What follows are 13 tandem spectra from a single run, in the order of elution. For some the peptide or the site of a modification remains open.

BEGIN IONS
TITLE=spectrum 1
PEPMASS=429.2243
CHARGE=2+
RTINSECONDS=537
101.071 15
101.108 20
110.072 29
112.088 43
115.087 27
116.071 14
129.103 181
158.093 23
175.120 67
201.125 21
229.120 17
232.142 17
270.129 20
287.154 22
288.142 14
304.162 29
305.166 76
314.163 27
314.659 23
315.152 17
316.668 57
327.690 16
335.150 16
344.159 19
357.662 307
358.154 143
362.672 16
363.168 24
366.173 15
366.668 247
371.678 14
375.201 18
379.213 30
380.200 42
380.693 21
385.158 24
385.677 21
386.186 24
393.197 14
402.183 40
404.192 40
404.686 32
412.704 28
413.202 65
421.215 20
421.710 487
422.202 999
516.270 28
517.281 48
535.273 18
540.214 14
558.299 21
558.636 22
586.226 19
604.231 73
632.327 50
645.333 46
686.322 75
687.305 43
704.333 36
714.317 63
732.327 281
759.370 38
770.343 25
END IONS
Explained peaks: y1 (175.12), y2 (232.14), y3 (379.21), y4 (516.27), y1-NH3 (158.09), Imm-Q (101.07), Imm-H (110.07), Imm-R-NH3 (112.09)
Best candidate: VNQHFGR
Posterior probability: 0.90

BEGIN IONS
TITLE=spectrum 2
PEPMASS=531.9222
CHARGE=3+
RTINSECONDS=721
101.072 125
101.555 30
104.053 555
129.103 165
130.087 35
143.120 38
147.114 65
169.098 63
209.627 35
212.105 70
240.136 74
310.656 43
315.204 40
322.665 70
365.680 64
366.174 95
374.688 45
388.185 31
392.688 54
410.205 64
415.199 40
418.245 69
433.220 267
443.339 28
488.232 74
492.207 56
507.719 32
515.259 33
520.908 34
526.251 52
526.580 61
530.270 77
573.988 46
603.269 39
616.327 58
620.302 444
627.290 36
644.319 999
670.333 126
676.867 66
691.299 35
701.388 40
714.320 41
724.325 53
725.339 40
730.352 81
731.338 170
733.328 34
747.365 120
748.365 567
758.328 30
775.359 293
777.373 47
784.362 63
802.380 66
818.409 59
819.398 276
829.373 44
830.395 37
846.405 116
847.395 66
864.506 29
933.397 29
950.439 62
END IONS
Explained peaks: y1 (147.11), y3 (418.25), y3^2 (209.63), y5 (620.30), y5^2 (310.66), y6 (748.37), y6^2 (374.69), y7 (819.40), y7^2 (410.21), y8 (950.44), b3 (433.22), b4 (530.27), b5 (644.32), b5^2 (322.67), b6 (775.36), b6^2 (388.19), b7 (846.41), b12^2 (724.33), y1-H2O (129.10), y1-NH3 (130.09), y4-H2O (515.26), y5-NH3 (603.27), y6-H2O (730.35), y6-NH3 (731.34), y6-H2O^2 (365.68), y6-NH3^2 (366.17), y7-NH3 (802.38), y8-NH3 (933.40), b5-NH3 (627.29), b6-NH3 (758.33), b7-NH3 (829.37), a5 (616.33), a6 (747.37), a7 (818.41), precursor-NH3^3 (526.25), int(PN) (212.11), Imm-Q (101.07), Imm-M (104.05)
Best candidate: RFEPNMAQSDRDK
Posterior probability: 0.99

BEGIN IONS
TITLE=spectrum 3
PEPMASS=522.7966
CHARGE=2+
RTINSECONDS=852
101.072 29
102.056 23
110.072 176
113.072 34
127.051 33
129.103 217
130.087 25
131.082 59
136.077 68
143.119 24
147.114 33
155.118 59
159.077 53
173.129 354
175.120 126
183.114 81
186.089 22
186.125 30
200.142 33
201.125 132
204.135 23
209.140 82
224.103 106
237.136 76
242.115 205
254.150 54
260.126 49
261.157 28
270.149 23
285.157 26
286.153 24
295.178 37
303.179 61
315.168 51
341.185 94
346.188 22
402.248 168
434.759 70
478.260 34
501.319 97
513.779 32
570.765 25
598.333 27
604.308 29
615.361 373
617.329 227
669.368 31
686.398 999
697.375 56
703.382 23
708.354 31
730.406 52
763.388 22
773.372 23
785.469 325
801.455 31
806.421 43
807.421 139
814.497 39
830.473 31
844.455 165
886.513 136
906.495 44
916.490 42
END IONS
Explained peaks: y1 (175.12), y2 (303.18), y3 (402.25), y4 (501.32), y5 (615.36), y6 (686.40), y7 (785.47), y8 (886.51), b2 (159.08), b3 (260.13), y2-NH3 (286.15), y5-NH3 (598.33), y6-NH3 (669.37), y8-H2O^2 (434.76), b3-H2O (242.12), b4-H2O (341.19), a2 (131.08), int(TV-CO) (173.13), int(TV-H2O) (183.11), int(AN) (186.09), int(TV) (201.13), int(VAN) (285.16), Imm-Q (101.07)
Best candidate: ASTVANVVQR
Posterior probability: 0.99

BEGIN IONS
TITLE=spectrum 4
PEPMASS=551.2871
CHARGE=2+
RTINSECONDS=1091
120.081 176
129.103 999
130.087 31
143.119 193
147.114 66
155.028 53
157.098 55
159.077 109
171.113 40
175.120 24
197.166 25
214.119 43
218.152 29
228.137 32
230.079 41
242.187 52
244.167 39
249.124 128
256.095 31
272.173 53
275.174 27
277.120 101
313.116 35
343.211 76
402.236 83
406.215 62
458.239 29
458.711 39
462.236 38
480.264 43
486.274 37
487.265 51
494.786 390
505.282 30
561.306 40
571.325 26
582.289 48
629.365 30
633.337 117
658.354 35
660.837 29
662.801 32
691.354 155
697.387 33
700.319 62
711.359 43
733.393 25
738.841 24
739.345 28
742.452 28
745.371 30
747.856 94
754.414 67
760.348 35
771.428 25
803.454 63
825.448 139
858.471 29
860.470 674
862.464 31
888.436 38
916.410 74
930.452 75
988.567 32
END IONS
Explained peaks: y1 (147.11), y2 (244.17), y7 (697.39), y8 (754.41), y9 (825.45), b2 (277.12), y1-H2O (129.10), y1-NH3 (130.09), a2 (249.12), Imm-F (120.08)
Best candidate: FEAGPDVAAPK
Posterior probability: 0.90

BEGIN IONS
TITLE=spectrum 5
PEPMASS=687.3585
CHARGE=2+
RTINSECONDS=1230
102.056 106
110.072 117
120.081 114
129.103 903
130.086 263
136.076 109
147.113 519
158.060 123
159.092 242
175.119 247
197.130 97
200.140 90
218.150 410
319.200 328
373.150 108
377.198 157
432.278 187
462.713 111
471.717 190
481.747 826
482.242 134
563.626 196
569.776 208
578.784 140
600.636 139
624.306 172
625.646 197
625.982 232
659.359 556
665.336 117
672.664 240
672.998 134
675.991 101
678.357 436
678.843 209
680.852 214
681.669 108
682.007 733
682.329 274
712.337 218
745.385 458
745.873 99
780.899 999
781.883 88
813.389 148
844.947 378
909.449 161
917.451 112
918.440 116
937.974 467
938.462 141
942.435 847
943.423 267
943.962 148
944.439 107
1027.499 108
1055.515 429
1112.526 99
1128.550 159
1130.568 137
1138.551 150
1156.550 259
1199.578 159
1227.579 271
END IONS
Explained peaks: y1 (147.11), y2 (218.15), y3 (319.20), y4 (432.28), y10 (1130.57), b6 (712.34), b7 (813.39), b8 (942.44), b8^2 (471.72), b9 (1055.52), b10 (1156.55), b10^2 (578.78), b11 (1227.58), y1-H2O (129.10), y1-NH3 (130.09), y2-H2O (200.14), b8-H2O^2 (462.71), b10-H2O (1138.55), b10-H2O^2 (569.78), precursor-H2O^2 (678.36), precursor-NH3^2 (678.84), Imm-E (102.06), Imm-F (120.08), Imm-Y (136.08)
Best candidate: SRFTGYTELTAK
Posterior probability: 0.99

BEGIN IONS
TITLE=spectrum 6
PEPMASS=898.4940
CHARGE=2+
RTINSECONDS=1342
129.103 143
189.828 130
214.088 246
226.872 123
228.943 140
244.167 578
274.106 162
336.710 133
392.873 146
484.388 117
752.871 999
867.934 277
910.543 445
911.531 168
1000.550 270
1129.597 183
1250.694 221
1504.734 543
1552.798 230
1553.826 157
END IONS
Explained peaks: y2 (244.17), y9 (910.54), b15 (1552.80), y1-H2O (129.10)
Best candidate: FTNALTTHPVTGQALPK
Posterior probability: 0.60

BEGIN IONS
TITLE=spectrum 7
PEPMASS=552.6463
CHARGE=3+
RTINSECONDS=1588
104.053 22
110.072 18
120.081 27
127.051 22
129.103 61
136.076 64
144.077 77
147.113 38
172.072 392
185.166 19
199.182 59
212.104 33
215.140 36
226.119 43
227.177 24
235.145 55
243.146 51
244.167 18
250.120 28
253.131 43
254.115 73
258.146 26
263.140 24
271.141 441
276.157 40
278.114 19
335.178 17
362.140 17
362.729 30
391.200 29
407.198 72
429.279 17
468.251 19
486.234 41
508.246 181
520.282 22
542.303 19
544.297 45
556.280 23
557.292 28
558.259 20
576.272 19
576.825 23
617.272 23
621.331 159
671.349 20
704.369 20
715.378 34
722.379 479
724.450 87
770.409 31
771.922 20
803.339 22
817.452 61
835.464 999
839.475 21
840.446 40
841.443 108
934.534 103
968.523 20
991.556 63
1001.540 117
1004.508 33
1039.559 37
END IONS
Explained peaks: y1 (147.11), y2 (244.17), y7 (724.45), y7^2 (362.73), y8 (839.48), y9 (968.52), y10 (1039.56), y10^2 (520.28), y11^2 (576.83), y13^2 (715.38), y14^2 (771.92), b2 (227.18), b7 (817.45), y1-H2O (129.10), a2 (199.18), Imm-Y (136.08)
Best candidate: ILNYLAEDPAGRVPK
Posterior probability: 0.90
Apparently also in the isolation window: NGVLTITMEK, 2+, precursor 553.30. Ions: b2 (172.07), b3 (271.14), y2 (276.16), y3 (407.20), y4 (508.25), y5 (621.33), y6 (722.38), y7 (835.46), y8 (934.53), y9 (991.56)

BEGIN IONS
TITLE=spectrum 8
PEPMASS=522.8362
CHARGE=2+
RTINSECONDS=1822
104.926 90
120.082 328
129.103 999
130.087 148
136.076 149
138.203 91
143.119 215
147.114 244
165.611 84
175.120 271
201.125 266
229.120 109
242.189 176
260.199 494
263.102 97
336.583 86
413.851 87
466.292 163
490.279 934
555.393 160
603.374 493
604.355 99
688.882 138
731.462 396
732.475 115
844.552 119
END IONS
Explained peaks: y1 (175.12), y4 (490.28), y5 (603.37), y6 (731.46), y7 (844.55), y8^2 (466.29), b2 (201.13), b5 (555.39), int(LK) (242.19), Imm-F (120.08)
Best candidate: LSLKIPFAR
Posterior probability: 0.99

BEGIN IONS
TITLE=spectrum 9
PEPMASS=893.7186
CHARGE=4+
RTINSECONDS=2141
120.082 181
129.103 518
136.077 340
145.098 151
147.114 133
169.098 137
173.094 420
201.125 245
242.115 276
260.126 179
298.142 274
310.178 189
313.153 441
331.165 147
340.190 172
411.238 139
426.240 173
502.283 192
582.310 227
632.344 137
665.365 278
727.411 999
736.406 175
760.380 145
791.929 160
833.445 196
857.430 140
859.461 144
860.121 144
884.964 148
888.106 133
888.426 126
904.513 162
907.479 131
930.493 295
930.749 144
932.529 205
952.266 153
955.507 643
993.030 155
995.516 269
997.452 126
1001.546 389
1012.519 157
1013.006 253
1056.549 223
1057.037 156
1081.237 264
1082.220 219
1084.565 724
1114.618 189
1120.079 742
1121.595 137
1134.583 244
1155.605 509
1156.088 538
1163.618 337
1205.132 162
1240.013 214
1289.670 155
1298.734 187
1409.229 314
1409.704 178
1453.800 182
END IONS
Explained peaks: y1 (147.11), y2 (310.18), y16^2 (955.51), y17^2 (1012.52), y19^2 (1084.57), y20^2 (1120.08), y21^2 (1155.61), y22^2 (1205.13), y31^3 (1081.24), b2 (173.09), b3 (260.13), b4 (331.17), b11 (995.52), b13 (1163.62), b13^2 (582.31), y1-H2O (129.10), b3-H2O (242.12), b4-H2O (313.15), a2 (145.10), int(PAE) (298.14), int(PAEK) (426.24), Imm-Y (136.08)
Best candidate: TASAPAEKPAAPAVAAGSNPSYEAAKEQIQELLYK
Posterior probability: 0.90

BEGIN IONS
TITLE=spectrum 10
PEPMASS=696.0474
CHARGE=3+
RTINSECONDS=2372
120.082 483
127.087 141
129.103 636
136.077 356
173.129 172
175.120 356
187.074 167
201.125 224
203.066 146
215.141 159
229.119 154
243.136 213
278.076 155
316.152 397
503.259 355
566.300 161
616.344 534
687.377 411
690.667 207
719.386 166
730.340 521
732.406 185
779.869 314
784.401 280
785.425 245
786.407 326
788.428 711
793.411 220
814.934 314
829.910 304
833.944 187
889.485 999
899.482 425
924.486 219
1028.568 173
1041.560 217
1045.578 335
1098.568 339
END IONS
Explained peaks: y1 (175.12), y4 (503.26), y5 (616.34), y6 (687.38), y7 (788.43), y8 (889.49), y10 (1045.58), b8 (786.41), b9 (899.48), b11 (1041.56), b12 (1098.57), int(VT-CO) (173.13), int(GE) (187.07), int(VT) (201.13), int(EI-CO) (215.14), int(VE) (229.12), int(EI) (243.14)
Best candidate: TKGEAAVEIAAGVTTALEQAR
Posterior probability: 0.98

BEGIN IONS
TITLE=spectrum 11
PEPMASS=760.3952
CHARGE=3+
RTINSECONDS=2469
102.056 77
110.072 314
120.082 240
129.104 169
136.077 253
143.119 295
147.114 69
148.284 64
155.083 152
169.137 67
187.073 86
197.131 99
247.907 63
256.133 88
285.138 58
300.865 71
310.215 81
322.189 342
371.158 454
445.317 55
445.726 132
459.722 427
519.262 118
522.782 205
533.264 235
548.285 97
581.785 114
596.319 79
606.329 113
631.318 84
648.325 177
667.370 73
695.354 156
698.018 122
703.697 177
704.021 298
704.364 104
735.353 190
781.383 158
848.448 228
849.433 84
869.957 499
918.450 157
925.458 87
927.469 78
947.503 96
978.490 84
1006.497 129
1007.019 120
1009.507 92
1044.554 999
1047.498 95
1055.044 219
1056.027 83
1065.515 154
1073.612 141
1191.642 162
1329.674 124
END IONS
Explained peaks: y2 (322.19), y5 (648.33), y6 (735.35), y7 (848.45), y8 (947.50), y9 (1044.55), y9^2 (522.78), y10 (1191.64), y10^2 (596.32), y15^2 (869.96), y16^2 (927.47), y18^2 (1006.50), y19^2 (1055.04), y16-H2O^2 (918.45), a2 (143.12), int(PGT) (256.13), int(PVL) (310.22), int(PGTD) (371.16), int(PAELH) (548.29), int(PAELHF) (695.35), Imm-E (102.06), Imm-H (110.07), Imm-F (120.08)
Best candidate: GLPGTDPAELHFPVLSPNDFR
Posterior probability: 0.90

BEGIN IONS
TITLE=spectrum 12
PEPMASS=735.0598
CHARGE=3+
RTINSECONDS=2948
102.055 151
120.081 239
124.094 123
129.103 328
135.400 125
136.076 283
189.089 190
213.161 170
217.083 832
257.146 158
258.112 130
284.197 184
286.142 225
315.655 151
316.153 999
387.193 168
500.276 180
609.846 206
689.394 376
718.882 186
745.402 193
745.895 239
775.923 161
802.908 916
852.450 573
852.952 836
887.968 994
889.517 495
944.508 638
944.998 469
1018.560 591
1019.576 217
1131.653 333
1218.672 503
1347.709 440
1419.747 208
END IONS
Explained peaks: y6 (689.39), y8 (889.52), y9 (1018.56), y10 (1131.65), y11 (1218.67), y11^2 (609.85), y12 (1347.71), y14^2 (745.40), y15^2 (802.91), y16^2 (852.45), y17^2 (887.97), y18^2 (944.51), b2 (217.08), b3 (316.15), b5 (500.28), a2 (189.09), int(VL) (213.16), int(DAA) (258.11), int(VLA) (284.20), int(AVD) (286.14), int(TVAD) (387.19), Imm-E (102.06), y16^2 iso1 (852.95)
Best candidate: TDVLAVDAAESLETVADKLSR
Posterior probability: 0.99

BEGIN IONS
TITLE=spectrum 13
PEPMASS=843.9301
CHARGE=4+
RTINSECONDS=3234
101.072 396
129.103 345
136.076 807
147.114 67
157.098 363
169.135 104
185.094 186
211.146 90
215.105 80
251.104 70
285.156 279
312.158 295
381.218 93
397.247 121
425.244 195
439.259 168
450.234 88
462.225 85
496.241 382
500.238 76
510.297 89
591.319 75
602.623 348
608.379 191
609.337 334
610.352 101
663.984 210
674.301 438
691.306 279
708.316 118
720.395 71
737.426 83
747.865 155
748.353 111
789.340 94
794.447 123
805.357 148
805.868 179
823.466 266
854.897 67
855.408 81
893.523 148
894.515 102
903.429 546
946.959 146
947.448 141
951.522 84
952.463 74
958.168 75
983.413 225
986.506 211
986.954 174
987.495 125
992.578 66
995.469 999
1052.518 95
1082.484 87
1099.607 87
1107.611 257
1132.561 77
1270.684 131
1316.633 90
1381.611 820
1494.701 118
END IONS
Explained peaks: y1 (147.11), y4 (462.23), y6 (674.30), y7 (789.34), y9 (983.41), y10 (1082.48), y13 (1381.61), y13^2 (691.31), y14 (1494.70), y14^2 (747.87), y15^2 (805.36), y16^2 (854.90), y17^2 (903.43), y17^3 (602.62), y18^2 (946.96), y19^2 (995.47), y19^3 (663.98), b2 (157.10), b3 (285.16), b6 (608.38), b8 (794.45), b9 (893.52), b10 (992.58), b11 (1107.61), b12 (1270.68), y19-NH3^2 (986.95), y25-H2O^2 (1316.63), a2 (129.10), int(PS) (185.09), int(PL) (211.15), int(VD) (215.11), int(PVD) (312.16), int(PSPV) (381.22), int(PVDI) (425.24), int(PLLD) (439.26), int(PSPVD) (496.24), int(PLLDA) (510.30), Imm-Q (101.07), Imm-Y (136.08)
Best candidate: GVQPLLDAVVDYLPSPVDIPAMVGHDPDDAEK
Posterior probability: 0.99

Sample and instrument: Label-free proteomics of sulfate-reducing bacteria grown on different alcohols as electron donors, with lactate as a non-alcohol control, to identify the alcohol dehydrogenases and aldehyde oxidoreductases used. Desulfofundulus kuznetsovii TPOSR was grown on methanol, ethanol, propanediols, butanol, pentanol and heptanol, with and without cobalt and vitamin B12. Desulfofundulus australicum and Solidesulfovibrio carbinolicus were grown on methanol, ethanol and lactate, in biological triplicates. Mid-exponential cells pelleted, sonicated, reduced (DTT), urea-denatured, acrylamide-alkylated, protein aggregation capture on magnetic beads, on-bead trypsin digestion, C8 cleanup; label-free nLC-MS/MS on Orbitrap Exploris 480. Sample details: material: cells; genotype: wild type; treatment: electron donor: methanol; dose: 20 mM; medium: sulfate basal medium with cobalt and vitamin B12; time: mid-exponential phase. enzyme=trypsin. MS/MS on Orbitrap Exploris 480, fragmentation by HCD.